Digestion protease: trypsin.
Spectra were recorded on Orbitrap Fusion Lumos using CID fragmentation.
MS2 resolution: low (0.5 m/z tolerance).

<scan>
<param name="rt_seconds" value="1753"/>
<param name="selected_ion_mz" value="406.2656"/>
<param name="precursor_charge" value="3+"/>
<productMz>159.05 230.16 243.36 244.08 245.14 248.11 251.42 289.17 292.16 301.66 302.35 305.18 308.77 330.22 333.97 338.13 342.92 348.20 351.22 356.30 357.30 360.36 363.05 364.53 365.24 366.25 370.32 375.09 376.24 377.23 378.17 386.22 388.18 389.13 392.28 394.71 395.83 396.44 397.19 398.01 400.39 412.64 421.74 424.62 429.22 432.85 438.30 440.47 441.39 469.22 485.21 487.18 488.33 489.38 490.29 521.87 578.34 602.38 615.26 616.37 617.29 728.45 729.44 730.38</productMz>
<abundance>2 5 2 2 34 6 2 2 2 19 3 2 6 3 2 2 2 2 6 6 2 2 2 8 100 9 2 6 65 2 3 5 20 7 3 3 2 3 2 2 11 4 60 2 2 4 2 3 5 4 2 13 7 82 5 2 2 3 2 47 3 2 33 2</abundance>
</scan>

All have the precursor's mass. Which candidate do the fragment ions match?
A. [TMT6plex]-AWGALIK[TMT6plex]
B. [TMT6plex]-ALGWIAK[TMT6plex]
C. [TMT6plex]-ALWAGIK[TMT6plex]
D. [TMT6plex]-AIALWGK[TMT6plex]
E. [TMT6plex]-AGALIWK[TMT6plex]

A. Number of matched b and y ions: 10 for A, 2 for B, 7 for C, 5 for D and 5 for E.

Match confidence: 0.90
Labelled peaks:
489.38: y2
376.24: y1
421.74: b6++
245.14: y2++
301.66: y3++
487.18: b2
400.39: precursor-H2O+++
490.29: y2 iso1
602.38: y3
728.45: b5
377.23: y1 iso1